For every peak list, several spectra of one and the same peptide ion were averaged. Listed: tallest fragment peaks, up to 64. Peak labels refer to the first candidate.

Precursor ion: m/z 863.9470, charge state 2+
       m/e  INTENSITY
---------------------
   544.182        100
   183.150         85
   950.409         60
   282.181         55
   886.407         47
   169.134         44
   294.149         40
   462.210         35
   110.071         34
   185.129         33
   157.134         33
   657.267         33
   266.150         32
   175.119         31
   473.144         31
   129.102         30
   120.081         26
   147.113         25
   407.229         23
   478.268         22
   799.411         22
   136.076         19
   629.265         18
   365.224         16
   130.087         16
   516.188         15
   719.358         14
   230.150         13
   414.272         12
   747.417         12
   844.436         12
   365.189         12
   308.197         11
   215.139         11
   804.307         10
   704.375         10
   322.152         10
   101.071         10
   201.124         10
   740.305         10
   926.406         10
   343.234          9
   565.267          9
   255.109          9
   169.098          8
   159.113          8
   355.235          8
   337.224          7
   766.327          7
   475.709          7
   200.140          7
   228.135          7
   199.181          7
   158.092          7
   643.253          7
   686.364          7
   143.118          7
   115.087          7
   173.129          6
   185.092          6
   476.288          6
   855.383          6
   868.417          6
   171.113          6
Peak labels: 110.071 is immonium H | 129.102 is y1-18 | 130.087 is y1-17 | 147.113 is y1 | 157.134 is a2 | 185.129 is b2 | 230.150 is y2-64 | 282.181 is b3 | 294.149 is y2 | 308.197 is internal PLP | 322.152 is internal PSH | 343.234 is y3-64 | 407.229 is y3 | 414.272 is y4-64 | 473.144 is internal PSHC[+47.9847] | 475.709 is y8^2 | 478.268 is y4 | 544.182 is internal PSHC[+47.9847]A | 565.267 is y5-64 | 629.265 is y5 | 657.267 is internal PSHC[+47.9847]AL | 766.327 is y6 | 886.407 is y8-64 | 950.409 is y8
Shortlist:
- ALPLPVSVPSHC[+47.9847]ALM[+15.9949]K	0.99
Modifications: trioxidation on C12 and oxidation on M15
Share of listed intensity explained: 54%
Backbone bonds with an ion: 9 of 15
Protein's organism: Escherichia coli
Residues the ladder does not order: A1-L2, L4-V8, P9-S10

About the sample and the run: Taxonomy: Escherichia coli. Ions fragmented via HCD.